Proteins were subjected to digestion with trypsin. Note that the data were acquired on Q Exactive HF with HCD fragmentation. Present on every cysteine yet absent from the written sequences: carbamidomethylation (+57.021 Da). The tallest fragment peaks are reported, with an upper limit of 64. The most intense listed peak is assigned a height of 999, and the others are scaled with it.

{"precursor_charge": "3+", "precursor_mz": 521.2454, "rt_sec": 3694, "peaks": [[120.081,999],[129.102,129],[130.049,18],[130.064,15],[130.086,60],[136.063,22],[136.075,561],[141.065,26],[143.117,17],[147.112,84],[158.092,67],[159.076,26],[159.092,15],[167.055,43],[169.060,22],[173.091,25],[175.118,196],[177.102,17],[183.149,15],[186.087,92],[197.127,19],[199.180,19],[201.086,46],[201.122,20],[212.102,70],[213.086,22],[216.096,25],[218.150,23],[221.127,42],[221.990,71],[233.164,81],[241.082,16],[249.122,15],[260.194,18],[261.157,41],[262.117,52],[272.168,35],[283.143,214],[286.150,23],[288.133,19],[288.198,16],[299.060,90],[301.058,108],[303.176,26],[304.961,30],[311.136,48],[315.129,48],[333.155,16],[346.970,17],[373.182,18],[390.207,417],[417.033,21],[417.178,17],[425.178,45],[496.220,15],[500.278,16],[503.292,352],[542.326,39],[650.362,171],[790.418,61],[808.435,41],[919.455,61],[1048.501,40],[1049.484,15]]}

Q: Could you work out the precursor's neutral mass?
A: Take the m/z, subtract 1.00728, multiply what remains by 3, and you get 1560.714 Da.

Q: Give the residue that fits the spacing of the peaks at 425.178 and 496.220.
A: Gap: 71.042 | Match: alanine (A) | Residue mass: 71.037

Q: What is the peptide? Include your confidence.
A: YFNAEEGTFLSQR, 99%

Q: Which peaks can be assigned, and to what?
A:
120.08	imm. F
136.08	imm. Y
141.07	int GT-H2O
158.09	y1-NH3
159.08	int GT
173.09	int AE-CO
175.12	y1
186.09	int NA
201.09	int AE
201.12	int LS
216.10	int SQ
221.13	int TF-CO
233.16	int FL-CO
249.12	int TF
261.16	int FL
262.12	int FN
283.14	a2
286.15	y2-NH3
303.18	y2
311.14	b2
315.13	int NAE
333.16	int FNA
373.18	y3-NH3
390.21	y3
425.18	b3
496.22	b4
503.29	y4
650.36	y5
790.42	y7-H2O
808.44	y7
919.46	y8-H2O
1048.50	y9-H2O
1049.48	y9-NH3

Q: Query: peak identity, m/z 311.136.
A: The signal at m/z 311.136 corresponds to b2, namely the first 2 residues (YF), charge 1+.

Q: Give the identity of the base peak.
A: The ion observed at m/z 120.081 is imm. F. It represents the immonium ion of phenylalanine.